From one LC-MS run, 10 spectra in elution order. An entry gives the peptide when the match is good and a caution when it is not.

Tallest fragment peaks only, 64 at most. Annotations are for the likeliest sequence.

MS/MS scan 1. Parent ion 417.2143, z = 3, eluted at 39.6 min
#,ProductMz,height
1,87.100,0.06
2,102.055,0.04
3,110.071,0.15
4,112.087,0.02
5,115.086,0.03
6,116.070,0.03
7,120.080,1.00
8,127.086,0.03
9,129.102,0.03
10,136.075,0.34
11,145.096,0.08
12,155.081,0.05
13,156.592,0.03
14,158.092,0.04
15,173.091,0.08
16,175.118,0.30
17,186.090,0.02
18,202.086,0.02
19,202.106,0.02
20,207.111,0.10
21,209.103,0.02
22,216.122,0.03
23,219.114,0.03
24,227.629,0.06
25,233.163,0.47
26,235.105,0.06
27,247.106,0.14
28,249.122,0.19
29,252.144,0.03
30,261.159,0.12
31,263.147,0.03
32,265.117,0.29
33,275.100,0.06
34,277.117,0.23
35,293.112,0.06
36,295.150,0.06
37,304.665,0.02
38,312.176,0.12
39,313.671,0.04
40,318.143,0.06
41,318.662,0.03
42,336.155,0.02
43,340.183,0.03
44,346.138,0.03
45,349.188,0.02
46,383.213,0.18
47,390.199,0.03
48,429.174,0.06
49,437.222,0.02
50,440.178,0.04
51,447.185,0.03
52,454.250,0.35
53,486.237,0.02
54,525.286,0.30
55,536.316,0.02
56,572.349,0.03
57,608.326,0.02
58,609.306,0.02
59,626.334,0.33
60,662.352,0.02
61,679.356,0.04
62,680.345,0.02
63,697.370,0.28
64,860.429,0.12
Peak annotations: 102.06 (Imm-E), 110.07 (Imm-H), 112.09 (Imm-R-NH3), 120.08 (Imm-F), 136.08 (Imm-Y), 145.10 (int(AT-CO)), 155.08 (int(AT-H2O)), 156.59 (y2^2), 158.09 (y1-NH3), 173.09 (int(AT)), 175.12 (y1), 207.11 (int(YA-CO)), 209.10 (int(AH)), 219.11 (y4-NH3^2), 227.63 (y4^2), 233.16 (a2), 235.11 (int(YA)), 249.12 (int(FE-CO)), 261.16 (b2), 263.15 (y5^2), 265.12 (int(EY-CO)), 275.10 (int(EY-H2O)), 277.12 (int(FE)), 293.11 (int(EY)), 295.15 (y2-NH3), 304.67 (y6-H2O^2), 312.18 (y2), 313.67 (y6^2), 318.14 (int(YAT-H2O)), 336.16 (int(YAT)), 340.18 (y7-H2O^2), 349.19 (y7^2), 383.21 (y3), 390.20 (b3), 437.22 (y4-NH3), 440.18 (int(FEY)), 454.25 (y4), 486.24 (y9-H2O^2), 525.29 (y5), 608.33 (y6-H2O), 609.31 (y6-NH3), 626.33 (y6), 679.36 (y7-H2O), 680.35 (y7-NH3), 697.37 (y7), 860.43 (y8)
Best hit: LFEYATAAAHR 99%

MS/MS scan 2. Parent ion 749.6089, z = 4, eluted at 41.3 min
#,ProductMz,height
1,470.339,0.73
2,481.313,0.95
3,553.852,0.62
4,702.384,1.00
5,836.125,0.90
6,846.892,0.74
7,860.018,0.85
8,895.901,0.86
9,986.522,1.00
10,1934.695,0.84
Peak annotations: 702.38 (y6), 846.89 (b17-NH3^2), 895.90 (y15^2), 986.52 (y8)
Best hit: DSGTIKPAAIHNGEGTC(cam)HYFHQTINAR 60%; something else 40%

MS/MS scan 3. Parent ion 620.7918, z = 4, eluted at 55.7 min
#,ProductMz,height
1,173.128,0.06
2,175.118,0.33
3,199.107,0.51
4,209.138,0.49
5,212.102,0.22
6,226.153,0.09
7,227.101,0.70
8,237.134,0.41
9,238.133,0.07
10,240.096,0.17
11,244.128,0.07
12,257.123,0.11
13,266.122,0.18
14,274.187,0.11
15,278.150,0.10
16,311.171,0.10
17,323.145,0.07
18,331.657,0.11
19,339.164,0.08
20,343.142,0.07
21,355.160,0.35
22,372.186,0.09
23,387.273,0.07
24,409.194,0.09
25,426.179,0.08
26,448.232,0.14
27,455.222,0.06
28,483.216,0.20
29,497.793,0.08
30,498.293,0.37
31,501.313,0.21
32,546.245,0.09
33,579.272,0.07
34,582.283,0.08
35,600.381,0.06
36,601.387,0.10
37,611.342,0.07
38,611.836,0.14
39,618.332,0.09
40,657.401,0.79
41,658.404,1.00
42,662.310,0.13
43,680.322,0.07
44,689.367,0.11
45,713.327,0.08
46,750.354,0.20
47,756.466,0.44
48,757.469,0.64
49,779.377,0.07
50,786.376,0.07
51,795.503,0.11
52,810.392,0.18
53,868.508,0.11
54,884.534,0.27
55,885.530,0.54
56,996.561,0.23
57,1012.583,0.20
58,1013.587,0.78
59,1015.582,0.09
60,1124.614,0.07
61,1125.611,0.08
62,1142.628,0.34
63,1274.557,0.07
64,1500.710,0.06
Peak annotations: 209.14 (a2), 237.13 (b2), 278.15 (y2), 331.66 (b6-H2O^2), 409.19 (y3), 448.23 (b4), 546.25 (y4), 579.27 (b5), 662.31 (b6-H2O), 680.32 (b6), 750.35 (y12^2), 779.38 (b7), 1274.56 (y10)
Best hit: HVPNMTVMAPKDENELQHMMK 99%

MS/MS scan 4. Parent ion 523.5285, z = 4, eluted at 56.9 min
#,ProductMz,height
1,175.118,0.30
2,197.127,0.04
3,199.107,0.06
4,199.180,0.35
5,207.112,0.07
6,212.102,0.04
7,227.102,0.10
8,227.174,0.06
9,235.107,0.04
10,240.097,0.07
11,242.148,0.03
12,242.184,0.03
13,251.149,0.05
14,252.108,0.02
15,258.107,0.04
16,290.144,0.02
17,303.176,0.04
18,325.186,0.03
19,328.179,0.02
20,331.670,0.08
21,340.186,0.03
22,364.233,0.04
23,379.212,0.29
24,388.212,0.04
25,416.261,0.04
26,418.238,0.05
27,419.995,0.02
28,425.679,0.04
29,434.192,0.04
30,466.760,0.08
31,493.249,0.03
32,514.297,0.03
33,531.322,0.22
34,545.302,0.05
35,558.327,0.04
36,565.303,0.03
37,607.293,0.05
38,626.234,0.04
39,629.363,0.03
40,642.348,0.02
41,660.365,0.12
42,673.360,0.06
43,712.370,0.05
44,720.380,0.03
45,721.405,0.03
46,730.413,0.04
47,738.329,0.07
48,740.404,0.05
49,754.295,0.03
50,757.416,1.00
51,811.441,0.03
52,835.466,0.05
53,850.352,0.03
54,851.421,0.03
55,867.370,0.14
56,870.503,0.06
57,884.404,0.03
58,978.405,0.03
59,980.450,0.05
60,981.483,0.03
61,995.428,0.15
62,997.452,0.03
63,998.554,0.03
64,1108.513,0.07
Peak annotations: 175.12 (y1), 199.11 (int(PE-CO)), 199.18 (a2), 227.10 (int(PE)), 227.17 (b2), 240.10 (int(EQ-H2O)), 242.15 (int(QI)), 242.18 (int(LK)), 251.15 (int(IH)), 252.11 (int(HN)), 258.11 (int(EQ)), 290.14 (y2), 340.19 (int(IPE)), 379.21 (y6^2), 418.24 (y3), 514.30 (y4-NH3), 531.32 (y4), 642.35 (y5-H2O), 660.37 (y5), 757.42 (y6), 870.50 (y7), 998.55 (y8)
Best hit: ILGAIHNNMEQIPELKDR 99%

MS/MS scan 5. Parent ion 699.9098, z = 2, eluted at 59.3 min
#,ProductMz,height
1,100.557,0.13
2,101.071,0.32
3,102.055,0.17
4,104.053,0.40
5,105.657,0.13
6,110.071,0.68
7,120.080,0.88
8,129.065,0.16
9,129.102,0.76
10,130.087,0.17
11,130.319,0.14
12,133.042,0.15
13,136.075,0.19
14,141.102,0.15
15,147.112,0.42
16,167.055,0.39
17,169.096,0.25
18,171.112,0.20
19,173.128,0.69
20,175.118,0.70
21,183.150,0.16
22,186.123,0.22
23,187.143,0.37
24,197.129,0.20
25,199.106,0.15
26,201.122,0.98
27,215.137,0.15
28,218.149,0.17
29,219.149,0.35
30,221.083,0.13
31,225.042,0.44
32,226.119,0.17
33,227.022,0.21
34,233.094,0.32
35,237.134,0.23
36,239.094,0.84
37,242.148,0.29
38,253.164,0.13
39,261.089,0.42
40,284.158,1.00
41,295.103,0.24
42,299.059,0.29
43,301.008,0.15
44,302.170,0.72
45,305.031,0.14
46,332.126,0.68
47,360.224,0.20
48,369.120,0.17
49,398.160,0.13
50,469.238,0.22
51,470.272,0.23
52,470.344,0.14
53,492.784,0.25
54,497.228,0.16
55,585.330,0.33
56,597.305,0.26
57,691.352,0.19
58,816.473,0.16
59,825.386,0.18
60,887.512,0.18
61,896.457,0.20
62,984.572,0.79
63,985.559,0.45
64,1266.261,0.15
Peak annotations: 129.10 (y1-H2O), 130.09 (y1-NH3), 147.11 (y1), 173.13 (a2), 201.12 (b2), 284.16 (b3-H2O), 302.17 (b3), 492.78 (y10^2), 816.47 (y8), 887.51 (y9), 984.57 (y10)
Best hit: TVTLPAGPVTLTTK 90%

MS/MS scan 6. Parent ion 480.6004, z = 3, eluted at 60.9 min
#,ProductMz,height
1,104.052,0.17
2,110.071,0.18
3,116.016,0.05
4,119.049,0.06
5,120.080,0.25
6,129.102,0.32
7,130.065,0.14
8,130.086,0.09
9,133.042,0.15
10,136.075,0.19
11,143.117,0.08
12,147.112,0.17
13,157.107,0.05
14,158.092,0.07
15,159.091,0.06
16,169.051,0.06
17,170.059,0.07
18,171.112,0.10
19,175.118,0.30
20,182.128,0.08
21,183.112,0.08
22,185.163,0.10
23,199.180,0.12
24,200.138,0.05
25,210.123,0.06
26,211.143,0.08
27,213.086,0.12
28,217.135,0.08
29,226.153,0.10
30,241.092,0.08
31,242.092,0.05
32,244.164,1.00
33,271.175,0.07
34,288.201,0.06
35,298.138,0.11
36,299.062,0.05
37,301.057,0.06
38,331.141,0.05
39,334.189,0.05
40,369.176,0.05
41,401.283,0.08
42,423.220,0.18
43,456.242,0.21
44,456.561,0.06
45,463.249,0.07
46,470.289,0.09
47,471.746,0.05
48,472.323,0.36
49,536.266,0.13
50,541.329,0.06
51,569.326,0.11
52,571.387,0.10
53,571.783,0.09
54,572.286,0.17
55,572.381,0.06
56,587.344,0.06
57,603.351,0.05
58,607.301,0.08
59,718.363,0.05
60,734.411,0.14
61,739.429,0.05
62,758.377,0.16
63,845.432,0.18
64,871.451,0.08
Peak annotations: 129.10 (y1-H2O), 130.09 (y1-NH3), 133.04 (Imm-C(cam)), 147.11 (y1), 226.15 (y2-H2O), 244.16 (y2), 271.18 (b5^2), 331.14 (int(C(cam)GL)), 423.22 (int(LPDP)), 456.24 (y4), 470.29 (b4), 541.33 (b5), 569.33 (y5), 739.43 (y7), 758.38 (b7), 871.45 (b8)
Best hit: KLDIAC(cam)GLLPDPK 99%
Likely interfering peptide: RLHVSHDPEAAMVALIR [z=4] - 175.12 (y1), 288.20 (y2), 401.28 (y3), 472.32 (y4), 571.39 (y5), 845.43 (b7)

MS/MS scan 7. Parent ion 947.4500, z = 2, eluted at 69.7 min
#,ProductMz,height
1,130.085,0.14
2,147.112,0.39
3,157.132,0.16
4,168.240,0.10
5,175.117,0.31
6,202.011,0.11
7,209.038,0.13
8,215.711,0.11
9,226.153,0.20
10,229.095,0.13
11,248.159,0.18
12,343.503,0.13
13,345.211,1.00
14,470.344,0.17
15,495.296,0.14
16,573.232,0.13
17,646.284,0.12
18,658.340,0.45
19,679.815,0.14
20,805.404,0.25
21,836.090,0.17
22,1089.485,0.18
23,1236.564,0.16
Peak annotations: 130.09 (y1-NH3), 147.11 (y1), 226.15 (b2), 248.16 (y2), 345.21 (y3), 646.28 (int(PDGTFQ)), 658.34 (y6), 805.40 (y7), 1089.49 (b9), 1236.56 (b10)
Best hit: KPDGTFQWEFPTDPTK 90%

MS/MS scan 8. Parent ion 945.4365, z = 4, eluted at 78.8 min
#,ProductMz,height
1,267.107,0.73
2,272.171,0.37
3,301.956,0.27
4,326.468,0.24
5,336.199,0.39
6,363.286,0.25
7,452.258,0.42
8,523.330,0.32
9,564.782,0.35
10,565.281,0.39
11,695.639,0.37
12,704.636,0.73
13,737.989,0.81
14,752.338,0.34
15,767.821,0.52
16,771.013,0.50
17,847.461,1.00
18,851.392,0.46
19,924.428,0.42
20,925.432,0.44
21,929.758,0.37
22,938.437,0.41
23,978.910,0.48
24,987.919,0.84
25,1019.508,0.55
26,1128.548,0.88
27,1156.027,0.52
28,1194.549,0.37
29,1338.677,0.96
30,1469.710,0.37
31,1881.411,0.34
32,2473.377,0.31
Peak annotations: 267.11 (b2), 336.20 (int(HVV)), 564.78 (y10^2), 565.28 (y10^2 isotope), 704.64 (b19^3), 978.91 (b18-H2O^2), 987.92 (b18^2), 1128.55 (y10), 1338.68 (y12), 1469.71 (y13)
Best hit: HEEGSPESWQATHGPWSAHVVMPLPMTHVADVMK 60%; something else 40%

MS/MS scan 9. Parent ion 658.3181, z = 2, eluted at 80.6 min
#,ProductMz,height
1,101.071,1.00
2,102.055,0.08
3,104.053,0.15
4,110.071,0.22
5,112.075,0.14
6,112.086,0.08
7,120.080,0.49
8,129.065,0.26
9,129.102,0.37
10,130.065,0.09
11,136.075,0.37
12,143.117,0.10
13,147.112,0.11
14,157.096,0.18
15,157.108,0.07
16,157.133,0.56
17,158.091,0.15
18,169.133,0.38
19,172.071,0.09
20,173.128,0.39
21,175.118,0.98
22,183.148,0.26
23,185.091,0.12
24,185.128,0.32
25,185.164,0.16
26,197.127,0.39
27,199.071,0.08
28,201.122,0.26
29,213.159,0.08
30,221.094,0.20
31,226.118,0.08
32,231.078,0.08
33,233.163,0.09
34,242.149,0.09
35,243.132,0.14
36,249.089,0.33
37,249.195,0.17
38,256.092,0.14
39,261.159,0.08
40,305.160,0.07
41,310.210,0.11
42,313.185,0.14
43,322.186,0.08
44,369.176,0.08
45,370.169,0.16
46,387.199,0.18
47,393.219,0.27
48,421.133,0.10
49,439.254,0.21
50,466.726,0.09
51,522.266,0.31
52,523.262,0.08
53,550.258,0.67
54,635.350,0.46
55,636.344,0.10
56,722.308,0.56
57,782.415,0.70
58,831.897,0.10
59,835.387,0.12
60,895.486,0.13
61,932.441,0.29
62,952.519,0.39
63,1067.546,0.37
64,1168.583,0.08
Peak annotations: 102.06 (Imm-E), 104.05 (Imm-M), 112.09 (Imm-R-NH3), 120.08 (Imm-F), 157.11 (y1-H2O), 158.09 (y1-NH3), 175.12 (y1), 185.09 (b2-CH4SO), 221.09 (a2), 231.08 (b2-H2O), 249.09 (b2), 305.16 (y2-NH3), 322.19 (y2), 393.22 (y3), 421.13 (b4), 439.25 (y7-H2O^2), 522.27 (y4), 635.35 (y5), 782.42 (y6), 895.49 (y7), 952.52 (y8), 1067.55 (y9), 1168.58 (y10)
Best hit: M(ox)TDGLFLEAFR 99%

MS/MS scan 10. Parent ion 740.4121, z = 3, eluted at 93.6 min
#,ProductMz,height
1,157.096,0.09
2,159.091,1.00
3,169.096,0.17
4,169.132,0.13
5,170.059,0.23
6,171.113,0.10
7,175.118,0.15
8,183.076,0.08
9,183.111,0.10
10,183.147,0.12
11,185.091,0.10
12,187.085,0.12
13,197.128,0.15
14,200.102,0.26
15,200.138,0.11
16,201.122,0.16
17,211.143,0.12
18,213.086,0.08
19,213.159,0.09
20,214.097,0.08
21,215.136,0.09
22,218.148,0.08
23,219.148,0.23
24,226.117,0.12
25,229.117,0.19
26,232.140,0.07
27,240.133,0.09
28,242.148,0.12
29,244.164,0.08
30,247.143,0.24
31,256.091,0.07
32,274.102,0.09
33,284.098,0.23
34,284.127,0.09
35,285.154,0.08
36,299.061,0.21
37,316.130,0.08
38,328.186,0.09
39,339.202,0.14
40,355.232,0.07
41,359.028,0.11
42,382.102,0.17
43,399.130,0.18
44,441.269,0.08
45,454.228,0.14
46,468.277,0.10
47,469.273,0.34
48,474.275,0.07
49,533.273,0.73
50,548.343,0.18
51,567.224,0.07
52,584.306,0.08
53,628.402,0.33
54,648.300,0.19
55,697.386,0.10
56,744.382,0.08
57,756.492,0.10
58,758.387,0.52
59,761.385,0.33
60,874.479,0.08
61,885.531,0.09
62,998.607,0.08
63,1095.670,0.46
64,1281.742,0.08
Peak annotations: 159.09 (Imm-W), 200.14 (y2-H2O), 201.12 (y2-NH3), 218.15 (y2), 242.15 (int(ALG)), 284.10 (b2-NH3), 339.20 (int(PALG)), 355.23 (int(ALGI)), 399.13 (b3-NH3), 468.28 (int(PIEK)), 548.34 (y10^2), 567.22 (b5-NH3), 628.40 (y6), 756.49 (y7), 885.53 (y8), 998.61 (y9), 1095.67 (y10), 1281.74 (y11)
Best hit: WNDPALGIAWPIEKPILSAK 90%

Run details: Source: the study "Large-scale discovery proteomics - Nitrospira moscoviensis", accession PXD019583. Sampled organism(s): Nitrospira moscoviensis. Experimental condition: run type: fraction series; strain: M-1; genome: NZ_CP011801.1; material: cells; medium: NOB mineral salts medium with nitrite; setting: membrane bioreactor, steady state; extract: soluble protein fraction, high pH reversed-phase fractionated; fraction: high pH fraction 6. The enzyme used for digestion was trypsin. These spectra were measured on Q Exactive.